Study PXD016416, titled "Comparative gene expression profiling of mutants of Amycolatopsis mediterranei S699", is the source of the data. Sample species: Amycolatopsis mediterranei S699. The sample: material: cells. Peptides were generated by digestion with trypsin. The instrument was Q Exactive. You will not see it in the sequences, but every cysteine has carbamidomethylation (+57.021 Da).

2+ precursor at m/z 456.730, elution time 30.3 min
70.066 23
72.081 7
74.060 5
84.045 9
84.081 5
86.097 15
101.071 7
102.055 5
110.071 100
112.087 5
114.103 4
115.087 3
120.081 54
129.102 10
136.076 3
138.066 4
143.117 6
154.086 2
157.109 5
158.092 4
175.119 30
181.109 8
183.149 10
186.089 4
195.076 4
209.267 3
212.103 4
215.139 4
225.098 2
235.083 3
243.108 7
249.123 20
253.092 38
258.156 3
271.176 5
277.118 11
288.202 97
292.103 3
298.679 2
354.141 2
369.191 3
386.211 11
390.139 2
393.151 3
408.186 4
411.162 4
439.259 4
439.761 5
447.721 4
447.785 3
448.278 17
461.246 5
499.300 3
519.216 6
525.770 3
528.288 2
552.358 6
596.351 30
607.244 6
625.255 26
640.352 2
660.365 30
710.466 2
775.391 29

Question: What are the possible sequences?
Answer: HDGTVDLR (0.99)

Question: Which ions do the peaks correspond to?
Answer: 175.12 = y1 | 288.20 = y2 | 660.37 = y6 | 775.39 = y7 | 253.09 = b2 | 411.16 = b4 | 625.26 = b6 | 157.11 = y1-H2O | 158.09 = y1-NH3 | 271.18 = y2-NH3 | 235.08 = b2-H2O | 292.10 = b3-H2O | 393.15 = b4-H2O | 607.24 = b6-H2O | 225.10 = a2 | 447.72 = precursor-H2O 2+ | 72.08 = imm(V) | 74.06 = imm(T) | 86.10 = imm(L/I) | 110.07 = imm(H) | 112.09 = imm(R-NH3)

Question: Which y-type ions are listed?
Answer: y1, y2, y6 and y7.